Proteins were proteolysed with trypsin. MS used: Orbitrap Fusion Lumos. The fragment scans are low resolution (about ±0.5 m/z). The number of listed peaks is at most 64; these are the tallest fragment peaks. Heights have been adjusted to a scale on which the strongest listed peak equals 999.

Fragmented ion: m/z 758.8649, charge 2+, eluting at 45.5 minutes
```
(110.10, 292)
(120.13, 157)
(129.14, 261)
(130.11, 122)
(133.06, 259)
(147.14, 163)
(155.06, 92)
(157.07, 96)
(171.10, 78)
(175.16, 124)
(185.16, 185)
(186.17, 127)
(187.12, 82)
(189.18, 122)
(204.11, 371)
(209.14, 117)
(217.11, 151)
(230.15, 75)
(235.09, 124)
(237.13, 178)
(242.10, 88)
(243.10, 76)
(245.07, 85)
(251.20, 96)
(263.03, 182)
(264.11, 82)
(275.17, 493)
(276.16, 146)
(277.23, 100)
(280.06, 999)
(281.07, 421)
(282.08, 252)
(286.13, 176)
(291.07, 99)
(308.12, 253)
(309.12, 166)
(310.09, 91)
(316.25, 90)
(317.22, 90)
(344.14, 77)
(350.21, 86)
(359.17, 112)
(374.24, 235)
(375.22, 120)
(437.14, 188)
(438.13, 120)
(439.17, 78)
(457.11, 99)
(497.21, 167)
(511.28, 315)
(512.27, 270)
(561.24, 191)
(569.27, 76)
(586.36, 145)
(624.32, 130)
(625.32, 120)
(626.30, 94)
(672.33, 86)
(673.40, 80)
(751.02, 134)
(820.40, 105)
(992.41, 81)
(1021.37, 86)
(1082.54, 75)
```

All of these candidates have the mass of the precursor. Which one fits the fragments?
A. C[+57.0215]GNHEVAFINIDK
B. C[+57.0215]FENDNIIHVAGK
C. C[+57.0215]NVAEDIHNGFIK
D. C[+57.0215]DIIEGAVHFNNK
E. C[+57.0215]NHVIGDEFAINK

The answer is C[+57.0215]FENDNIIHVAGK, option B. b and y ions with a match: 3 for A, 8 for B, 3 for C, 3 for D and 5 for E.

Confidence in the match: 0.99
Explained peaks: 280.06 (a2) | 275.17 (y3) | 204.11 (y2) | 511.28 (y5) | 110.10 (imm(H)) | 129.14 (y1-H2O) | 133.06 (a1) | 308.12 (b2) | 374.24 (y4) | 437.14 (b3) | 147.14 (y1) | 120.13 (imm(F)) | 624.32 (y6)